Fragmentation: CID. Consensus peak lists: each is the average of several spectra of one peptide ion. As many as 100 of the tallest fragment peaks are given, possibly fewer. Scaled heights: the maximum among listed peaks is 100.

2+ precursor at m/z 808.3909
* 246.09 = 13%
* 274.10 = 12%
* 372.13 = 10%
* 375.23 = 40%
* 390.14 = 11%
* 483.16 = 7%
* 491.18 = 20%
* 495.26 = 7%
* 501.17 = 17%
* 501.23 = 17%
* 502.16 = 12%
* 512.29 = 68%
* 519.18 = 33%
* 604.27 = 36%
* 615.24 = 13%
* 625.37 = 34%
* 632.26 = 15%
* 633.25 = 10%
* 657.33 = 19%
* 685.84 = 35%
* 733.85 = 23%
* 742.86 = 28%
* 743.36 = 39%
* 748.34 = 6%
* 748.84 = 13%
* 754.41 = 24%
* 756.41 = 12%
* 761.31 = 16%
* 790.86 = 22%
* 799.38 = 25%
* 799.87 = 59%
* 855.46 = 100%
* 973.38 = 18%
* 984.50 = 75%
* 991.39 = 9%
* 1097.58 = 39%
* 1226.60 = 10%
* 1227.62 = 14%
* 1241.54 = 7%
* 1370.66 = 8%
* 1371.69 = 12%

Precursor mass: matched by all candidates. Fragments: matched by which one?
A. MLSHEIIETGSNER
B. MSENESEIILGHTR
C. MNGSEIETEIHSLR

Option C: MNGSEIETEIHSLR.

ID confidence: 0.99
Fragment annotation: b2 (246.09), GSE internal (274.10), b4-H2O (372.13), y3 (375.23), b4 (390.14), a5 (491.18), y4-NH3 (495.26), b5-H2O (501.17), b5-NH3 (502.16), y4 (512.29), b5 (519.18), a6 (604.27), b6-NH3 (615.24), y5 (625.37), b6 (632.26), y11^2 (657.33), y12^2 (685.84), y13-H2O^2 (733.85), y13^2 (742.86), y13^2 isotope (743.36), y6 (754.41), b7 (761.31), p-H2O^2 (799.38), p-NH3^2 (799.87), y7 (855.46), b9-H2O (973.38), y8 (984.50), b9 (991.39), y9 (1097.58), y10 (1226.60), y10 isotope (1227.62), b11 (1241.54), y12 (1370.66)